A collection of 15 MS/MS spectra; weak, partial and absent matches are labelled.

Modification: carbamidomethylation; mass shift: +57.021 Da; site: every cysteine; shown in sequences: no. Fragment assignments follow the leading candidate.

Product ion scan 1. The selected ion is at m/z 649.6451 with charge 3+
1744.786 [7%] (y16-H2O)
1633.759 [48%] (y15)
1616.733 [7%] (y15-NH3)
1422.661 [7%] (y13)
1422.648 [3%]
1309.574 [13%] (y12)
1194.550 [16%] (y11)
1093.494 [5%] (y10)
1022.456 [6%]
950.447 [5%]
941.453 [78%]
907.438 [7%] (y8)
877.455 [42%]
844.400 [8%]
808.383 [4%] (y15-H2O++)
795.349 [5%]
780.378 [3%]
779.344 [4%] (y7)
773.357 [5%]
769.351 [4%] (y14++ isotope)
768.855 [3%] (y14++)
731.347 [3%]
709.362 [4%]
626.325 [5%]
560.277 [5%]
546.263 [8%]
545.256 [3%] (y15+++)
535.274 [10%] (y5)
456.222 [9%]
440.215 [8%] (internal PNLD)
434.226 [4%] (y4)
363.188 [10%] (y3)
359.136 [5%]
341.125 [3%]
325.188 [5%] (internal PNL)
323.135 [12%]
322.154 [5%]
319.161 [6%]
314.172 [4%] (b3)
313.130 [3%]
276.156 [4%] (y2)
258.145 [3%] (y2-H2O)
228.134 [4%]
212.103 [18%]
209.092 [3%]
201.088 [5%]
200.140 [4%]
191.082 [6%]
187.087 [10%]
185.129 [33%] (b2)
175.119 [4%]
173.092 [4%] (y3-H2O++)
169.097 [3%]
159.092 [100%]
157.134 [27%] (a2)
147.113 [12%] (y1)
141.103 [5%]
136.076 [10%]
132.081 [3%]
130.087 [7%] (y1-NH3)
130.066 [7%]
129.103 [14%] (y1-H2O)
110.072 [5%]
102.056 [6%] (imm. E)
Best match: IAEPNLDTADKEDTASEK (prob. 99%)
Elemental formula: C80H131N21O35; Monoisotopic mass: 1945.9116 Da; Protein: EEIG family member 2 (EEIG2, Q5T8I3); Order not fixed by the main ion series: I1-A2, A9-D10, E12-D13

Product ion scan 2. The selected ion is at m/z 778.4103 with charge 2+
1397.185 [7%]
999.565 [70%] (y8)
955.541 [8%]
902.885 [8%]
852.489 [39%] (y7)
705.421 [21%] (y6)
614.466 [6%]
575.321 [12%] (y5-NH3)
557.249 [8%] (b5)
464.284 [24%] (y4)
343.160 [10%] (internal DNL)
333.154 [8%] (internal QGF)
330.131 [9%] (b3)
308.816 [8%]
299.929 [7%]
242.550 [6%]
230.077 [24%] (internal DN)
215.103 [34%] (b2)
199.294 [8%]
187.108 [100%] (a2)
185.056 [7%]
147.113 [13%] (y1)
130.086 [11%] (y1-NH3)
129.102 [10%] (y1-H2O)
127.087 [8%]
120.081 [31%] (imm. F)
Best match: DVDNLFFLQGFLK (prob. 99%)
Elemental formula: C75H110N16O20; Monoisotopic mass: 1554.8082 Da; Protein: DENN domain-containing protein 4B (DENND4B, O75064); Order not fixed by the main ion series: D1-V2, N4-L5, L8-Q9, G10-L12

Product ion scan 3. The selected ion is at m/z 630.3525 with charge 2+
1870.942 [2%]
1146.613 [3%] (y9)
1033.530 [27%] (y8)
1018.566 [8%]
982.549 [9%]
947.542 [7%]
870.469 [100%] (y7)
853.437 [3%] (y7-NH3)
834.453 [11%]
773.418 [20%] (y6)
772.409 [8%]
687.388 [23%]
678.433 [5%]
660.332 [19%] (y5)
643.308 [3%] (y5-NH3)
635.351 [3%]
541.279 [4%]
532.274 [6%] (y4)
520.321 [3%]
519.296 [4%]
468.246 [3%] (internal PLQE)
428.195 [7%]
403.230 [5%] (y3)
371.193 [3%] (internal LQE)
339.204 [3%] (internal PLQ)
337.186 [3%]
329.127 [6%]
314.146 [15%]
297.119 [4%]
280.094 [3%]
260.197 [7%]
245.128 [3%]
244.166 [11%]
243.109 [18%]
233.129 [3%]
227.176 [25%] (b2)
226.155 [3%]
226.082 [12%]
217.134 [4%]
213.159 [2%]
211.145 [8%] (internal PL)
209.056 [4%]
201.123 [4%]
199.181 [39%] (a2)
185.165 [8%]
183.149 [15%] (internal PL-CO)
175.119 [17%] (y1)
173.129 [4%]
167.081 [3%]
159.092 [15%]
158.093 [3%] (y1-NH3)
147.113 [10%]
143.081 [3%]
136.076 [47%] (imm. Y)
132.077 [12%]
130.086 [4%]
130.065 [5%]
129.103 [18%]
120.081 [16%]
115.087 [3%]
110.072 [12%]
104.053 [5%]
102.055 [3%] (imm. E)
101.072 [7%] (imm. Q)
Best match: LLYPLQEVER (prob. 99%)
Elemental formula: C58H94N14O17; Monoisotopic mass: 1258.6921 Da; Protein: GTP-binding protein 8 (GTPBP8, Q8N3Z3); Order not fixed by the main ion series: V8-E9

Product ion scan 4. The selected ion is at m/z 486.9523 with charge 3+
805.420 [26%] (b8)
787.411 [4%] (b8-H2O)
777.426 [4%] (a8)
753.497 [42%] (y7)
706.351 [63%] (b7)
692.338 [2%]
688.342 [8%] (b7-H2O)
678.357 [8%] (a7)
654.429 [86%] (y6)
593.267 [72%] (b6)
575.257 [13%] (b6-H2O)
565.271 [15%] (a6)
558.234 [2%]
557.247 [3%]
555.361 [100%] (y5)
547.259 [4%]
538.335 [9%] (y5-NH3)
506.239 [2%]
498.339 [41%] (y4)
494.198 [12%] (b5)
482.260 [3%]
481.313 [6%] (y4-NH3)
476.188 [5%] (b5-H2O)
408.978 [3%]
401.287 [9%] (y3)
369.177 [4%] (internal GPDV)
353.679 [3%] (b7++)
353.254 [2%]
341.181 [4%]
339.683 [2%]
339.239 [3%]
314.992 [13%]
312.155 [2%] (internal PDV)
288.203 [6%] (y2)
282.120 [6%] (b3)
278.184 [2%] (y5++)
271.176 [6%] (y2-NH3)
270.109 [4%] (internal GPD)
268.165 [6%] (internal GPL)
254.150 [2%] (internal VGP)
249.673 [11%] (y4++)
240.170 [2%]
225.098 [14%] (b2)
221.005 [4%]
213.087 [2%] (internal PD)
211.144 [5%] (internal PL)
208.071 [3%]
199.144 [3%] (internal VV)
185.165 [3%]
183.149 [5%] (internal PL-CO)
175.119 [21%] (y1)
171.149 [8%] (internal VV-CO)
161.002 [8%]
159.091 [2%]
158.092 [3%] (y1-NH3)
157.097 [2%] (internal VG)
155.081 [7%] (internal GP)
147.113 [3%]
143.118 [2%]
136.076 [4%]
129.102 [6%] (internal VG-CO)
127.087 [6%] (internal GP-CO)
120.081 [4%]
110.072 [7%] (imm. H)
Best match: SHGPDVIVVGPLLR (prob. 99%)
Elemental formula: C66H111N19O18; Monoisotopic mass: 1457.8354 Da; Protein: Zinc finger transcription factor Trps1 (TRPS1, Q9UHF7); Order not fixed by the main ion series: S1-H2, P4-D5

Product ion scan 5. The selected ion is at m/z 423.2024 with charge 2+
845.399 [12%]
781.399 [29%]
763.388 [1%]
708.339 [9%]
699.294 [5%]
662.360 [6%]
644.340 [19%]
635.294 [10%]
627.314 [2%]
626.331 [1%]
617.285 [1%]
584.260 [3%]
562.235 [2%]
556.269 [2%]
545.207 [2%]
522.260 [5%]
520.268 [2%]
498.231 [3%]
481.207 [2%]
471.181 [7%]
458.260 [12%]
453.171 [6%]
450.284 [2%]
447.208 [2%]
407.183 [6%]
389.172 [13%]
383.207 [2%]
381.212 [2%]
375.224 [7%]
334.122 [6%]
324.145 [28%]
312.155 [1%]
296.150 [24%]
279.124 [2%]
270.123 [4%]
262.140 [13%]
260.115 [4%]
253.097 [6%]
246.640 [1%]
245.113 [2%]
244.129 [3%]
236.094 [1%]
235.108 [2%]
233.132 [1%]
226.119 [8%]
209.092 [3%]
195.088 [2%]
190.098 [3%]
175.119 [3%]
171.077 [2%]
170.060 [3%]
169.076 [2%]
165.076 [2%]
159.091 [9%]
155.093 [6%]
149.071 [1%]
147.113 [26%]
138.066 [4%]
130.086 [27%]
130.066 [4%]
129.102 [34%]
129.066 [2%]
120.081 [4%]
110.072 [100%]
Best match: none found

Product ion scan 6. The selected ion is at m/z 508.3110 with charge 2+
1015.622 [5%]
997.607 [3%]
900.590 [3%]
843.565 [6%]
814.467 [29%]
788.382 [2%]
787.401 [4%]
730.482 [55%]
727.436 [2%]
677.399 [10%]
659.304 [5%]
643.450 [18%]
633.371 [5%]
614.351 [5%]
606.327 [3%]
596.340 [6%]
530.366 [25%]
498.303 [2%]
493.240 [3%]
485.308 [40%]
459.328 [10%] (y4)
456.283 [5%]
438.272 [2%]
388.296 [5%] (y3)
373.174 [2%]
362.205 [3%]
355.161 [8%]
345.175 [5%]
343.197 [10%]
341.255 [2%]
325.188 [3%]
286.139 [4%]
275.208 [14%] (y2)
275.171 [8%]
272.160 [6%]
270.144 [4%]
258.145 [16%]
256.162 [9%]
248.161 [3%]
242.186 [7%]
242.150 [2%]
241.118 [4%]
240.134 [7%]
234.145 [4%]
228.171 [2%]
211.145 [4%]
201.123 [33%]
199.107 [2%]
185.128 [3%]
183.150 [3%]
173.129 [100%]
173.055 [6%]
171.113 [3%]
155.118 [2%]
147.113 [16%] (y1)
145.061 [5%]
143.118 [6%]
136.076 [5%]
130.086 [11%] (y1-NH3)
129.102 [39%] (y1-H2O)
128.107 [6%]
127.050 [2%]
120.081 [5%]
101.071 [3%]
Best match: LEISNAIKK (prob. 65%)

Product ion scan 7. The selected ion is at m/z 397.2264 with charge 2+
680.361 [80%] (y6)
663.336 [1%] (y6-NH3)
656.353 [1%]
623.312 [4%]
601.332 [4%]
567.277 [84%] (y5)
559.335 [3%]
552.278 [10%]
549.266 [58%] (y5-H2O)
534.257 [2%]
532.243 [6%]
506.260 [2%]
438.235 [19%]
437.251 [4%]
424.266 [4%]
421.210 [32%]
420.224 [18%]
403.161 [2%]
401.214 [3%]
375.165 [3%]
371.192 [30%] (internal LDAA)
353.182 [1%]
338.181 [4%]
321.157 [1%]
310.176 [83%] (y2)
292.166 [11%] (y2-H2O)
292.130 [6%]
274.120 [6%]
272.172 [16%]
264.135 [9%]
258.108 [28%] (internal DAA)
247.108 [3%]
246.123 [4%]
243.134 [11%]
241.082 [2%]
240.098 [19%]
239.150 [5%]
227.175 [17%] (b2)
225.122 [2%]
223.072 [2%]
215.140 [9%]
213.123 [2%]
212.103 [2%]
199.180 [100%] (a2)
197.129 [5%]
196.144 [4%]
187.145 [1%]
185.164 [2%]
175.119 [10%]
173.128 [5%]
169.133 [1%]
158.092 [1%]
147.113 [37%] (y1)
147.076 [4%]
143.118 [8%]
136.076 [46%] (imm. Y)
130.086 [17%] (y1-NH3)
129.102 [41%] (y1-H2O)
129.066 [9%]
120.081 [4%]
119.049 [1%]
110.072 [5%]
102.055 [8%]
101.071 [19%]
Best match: LLDAAYK (prob. 30%)

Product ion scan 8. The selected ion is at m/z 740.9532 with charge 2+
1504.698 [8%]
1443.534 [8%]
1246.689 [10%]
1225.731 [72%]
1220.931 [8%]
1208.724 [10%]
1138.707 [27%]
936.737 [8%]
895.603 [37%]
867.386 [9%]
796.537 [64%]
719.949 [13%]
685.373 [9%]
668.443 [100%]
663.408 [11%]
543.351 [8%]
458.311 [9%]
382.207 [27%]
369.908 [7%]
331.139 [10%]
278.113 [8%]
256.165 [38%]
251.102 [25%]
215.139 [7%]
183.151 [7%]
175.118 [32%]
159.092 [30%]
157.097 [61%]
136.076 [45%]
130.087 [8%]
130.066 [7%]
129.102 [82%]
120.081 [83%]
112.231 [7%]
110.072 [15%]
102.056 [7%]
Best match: unknown

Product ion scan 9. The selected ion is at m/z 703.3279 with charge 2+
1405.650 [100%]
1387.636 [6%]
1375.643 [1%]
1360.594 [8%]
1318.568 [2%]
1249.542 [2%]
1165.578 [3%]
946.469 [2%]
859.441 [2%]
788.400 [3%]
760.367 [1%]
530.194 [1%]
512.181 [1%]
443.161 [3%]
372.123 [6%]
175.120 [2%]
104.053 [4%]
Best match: unknown

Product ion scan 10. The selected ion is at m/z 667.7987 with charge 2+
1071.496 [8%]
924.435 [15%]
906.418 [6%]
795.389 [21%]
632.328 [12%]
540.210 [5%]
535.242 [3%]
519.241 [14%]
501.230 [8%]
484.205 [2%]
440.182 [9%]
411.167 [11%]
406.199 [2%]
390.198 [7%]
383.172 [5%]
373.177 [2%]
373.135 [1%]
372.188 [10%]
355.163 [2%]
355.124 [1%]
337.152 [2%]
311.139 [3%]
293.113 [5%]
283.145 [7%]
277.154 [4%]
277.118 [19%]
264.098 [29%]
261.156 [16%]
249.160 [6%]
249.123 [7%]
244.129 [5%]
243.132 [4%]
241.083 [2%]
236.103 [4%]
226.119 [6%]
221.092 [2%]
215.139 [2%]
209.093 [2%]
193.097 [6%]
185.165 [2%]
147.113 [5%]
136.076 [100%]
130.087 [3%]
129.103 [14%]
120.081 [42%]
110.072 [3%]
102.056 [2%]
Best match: unknown

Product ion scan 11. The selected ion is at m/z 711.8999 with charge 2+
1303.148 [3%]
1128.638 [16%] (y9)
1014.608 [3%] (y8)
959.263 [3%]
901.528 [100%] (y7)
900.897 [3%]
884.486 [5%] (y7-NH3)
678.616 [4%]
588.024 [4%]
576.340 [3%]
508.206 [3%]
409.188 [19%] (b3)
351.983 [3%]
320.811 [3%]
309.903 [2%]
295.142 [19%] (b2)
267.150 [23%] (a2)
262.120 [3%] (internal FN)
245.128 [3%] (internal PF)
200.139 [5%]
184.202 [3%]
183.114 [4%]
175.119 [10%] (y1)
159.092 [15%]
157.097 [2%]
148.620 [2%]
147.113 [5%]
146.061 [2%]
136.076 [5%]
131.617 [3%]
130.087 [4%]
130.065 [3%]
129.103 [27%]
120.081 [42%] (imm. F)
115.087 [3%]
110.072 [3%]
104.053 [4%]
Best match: FFNIPFLQLQR (prob. 55%)

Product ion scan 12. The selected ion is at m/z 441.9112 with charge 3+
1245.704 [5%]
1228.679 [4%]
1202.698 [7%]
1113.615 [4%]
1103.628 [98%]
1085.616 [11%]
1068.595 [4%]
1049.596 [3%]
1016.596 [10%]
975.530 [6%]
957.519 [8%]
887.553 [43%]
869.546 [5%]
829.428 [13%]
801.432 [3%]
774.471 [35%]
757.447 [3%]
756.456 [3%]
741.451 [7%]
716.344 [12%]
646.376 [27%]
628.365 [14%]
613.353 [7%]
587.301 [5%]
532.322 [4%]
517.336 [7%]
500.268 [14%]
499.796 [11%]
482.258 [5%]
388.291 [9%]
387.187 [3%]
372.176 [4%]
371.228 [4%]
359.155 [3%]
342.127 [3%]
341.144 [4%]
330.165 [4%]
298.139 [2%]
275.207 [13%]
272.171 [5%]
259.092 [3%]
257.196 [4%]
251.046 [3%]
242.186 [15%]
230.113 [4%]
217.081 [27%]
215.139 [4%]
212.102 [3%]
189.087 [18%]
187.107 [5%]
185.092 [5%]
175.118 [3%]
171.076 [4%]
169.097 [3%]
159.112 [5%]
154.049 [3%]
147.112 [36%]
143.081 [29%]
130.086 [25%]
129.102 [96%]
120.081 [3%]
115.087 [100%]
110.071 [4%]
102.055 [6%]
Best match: unknown

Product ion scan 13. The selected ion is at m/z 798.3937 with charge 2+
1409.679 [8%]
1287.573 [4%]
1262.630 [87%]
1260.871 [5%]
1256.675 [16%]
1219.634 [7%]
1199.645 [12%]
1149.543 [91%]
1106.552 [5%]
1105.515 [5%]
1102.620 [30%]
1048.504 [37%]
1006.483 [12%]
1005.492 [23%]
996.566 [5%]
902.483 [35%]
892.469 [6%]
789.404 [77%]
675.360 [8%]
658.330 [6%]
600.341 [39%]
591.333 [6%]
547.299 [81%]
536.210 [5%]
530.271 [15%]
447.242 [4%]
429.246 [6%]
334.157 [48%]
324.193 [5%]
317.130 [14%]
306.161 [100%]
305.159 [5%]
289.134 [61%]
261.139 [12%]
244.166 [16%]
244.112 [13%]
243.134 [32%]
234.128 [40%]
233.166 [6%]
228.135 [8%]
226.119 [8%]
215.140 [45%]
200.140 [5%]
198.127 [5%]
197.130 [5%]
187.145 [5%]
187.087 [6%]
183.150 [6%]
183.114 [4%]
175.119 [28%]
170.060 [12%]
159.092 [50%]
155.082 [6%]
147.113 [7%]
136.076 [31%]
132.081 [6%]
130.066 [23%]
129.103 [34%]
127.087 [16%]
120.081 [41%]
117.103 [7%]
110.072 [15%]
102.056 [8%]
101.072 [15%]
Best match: unassigned

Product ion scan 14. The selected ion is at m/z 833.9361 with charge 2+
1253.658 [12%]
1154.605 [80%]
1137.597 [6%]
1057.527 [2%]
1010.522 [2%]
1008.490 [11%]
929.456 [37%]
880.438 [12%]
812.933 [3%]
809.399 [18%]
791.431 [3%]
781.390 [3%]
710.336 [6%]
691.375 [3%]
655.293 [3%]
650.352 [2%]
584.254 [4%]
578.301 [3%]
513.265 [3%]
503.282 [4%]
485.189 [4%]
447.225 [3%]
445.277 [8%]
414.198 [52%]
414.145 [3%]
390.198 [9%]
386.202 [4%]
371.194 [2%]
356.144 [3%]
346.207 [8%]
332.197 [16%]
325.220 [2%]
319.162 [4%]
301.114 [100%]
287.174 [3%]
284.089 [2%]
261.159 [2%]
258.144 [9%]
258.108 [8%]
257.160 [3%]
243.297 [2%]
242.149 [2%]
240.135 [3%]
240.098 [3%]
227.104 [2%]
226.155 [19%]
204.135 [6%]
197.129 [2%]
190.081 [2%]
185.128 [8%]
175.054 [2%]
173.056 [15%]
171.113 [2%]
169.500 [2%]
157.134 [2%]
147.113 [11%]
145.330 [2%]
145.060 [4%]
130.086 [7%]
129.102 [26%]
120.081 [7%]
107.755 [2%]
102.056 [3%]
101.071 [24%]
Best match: unidentified

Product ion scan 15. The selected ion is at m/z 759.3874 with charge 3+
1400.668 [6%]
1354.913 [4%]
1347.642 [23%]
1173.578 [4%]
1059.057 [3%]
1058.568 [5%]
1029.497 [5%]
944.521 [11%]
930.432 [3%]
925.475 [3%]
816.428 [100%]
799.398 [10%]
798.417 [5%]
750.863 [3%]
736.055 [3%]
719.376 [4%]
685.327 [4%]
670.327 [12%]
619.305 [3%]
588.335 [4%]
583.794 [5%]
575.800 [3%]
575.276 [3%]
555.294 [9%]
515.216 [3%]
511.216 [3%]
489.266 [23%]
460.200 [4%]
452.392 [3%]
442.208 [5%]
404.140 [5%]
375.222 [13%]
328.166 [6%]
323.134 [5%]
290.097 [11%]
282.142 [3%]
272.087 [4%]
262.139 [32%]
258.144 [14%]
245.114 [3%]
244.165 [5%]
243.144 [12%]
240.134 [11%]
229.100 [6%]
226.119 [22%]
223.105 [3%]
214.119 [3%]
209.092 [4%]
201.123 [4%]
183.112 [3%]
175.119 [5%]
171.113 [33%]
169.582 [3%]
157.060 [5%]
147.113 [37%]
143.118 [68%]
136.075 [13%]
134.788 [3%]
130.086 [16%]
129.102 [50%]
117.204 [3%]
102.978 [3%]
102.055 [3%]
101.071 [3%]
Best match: no confident match

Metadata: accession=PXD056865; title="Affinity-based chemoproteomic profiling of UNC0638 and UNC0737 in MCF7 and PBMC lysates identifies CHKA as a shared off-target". The origin of the sample is Homo sapiens. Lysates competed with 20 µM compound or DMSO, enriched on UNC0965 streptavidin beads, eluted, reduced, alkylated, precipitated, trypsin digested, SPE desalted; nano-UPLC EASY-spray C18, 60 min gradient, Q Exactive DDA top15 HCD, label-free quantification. Proteolysis was carried out with trypsin. Acquired on Q Exactive. These are deconvoluted peaks, so an ion of higher charge, the precursor included, can appear at its 1+ m/z.